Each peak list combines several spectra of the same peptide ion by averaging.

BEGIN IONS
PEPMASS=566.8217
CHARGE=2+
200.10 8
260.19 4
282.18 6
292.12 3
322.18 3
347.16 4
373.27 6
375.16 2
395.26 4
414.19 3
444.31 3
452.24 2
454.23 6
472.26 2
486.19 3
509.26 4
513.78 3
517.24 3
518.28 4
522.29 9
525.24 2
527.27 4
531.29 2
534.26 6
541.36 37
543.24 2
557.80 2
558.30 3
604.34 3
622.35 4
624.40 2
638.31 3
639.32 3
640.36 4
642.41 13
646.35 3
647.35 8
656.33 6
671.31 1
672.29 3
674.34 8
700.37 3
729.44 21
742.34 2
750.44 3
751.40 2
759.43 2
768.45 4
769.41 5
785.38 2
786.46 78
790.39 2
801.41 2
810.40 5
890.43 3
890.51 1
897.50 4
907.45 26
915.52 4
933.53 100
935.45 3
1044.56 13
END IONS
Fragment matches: 260.19: y2, 373.27: y3, 444.31: y4, 541.36: y5, 642.41: y6, 729.44: y7, 786.46: y8, 933.53: y9, 531.29: y10^2, 200.10: b2, 347.16: b3, 624.40: y6-H2O, 768.45: y8-H2O, 915.52: y9-H2O, 1044.56: y10-NH3, 522.29: y10-H2O^2, 671.31: b7-H2O, 672.29: b7-NH3, 742.34: b8-H2O, 557.80: p-H2O^2, 558.30: p-NH3^2, 282.18: int PAL, 395.26: int PALI
Peptide call: AQFGSTPALIK
ID confidence: 99%
Modified residues: none
Cleavages seen: 9 of 10
Stretches of unproven order: I10-K11

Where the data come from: Origin (species): Zea mays. These are CID spectra.